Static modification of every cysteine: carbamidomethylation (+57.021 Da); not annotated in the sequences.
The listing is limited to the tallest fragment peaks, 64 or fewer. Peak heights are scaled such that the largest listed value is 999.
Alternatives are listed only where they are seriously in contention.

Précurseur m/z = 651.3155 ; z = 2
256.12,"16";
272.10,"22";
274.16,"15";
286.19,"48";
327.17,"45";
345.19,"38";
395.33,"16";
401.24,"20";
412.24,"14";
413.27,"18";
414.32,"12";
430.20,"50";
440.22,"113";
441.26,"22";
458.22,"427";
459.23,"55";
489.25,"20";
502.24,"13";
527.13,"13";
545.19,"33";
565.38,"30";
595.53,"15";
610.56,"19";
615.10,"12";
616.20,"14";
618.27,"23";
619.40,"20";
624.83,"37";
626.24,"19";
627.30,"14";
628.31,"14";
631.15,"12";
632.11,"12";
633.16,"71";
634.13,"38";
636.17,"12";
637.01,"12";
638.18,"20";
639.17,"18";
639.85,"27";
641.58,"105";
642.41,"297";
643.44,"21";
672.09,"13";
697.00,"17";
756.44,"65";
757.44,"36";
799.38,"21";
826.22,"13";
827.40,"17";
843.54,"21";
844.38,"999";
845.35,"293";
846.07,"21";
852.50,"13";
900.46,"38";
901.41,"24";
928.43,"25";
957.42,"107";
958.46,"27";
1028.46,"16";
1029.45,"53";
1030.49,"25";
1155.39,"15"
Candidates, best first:
1. GDTALPEEDINK	very high, 99%
PTMs: none; Elemental formula: C54H88N14O23; Mass error: +1.4 ppm; Share of listed intensity explained: 70%; Bond coverage: 6 of 11; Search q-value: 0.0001
Fragment matches: 327.17 is b4-H2O | 345.19 is b4 | 430.20 is a5 | 440.22 is b5-H2O | 441.26 is b5-H2O 13C | 458.22 is b5 | 459.23 is b5 13C | 489.25 is y4 | 565.38 is y10++ | 618.27 is y5 | 642.41 is parent-H2O++ | 844.38 is y7 | 845.35 is y7 13C | 900.46 is a9 | 928.43 is b9 | 957.42 is y8 | 958.46 is y8 13C

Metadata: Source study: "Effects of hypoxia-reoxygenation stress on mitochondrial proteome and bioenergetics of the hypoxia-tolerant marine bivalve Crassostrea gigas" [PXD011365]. Taxon: Magallana gigas. Sample conditions: material: gill mitochondria; extract: phosphoprotein-enriched mitochondrial proteins. The peptides come from proteins digested with trypsin. Fragments were measured at unit resolution, so match them within 0.5 m/z.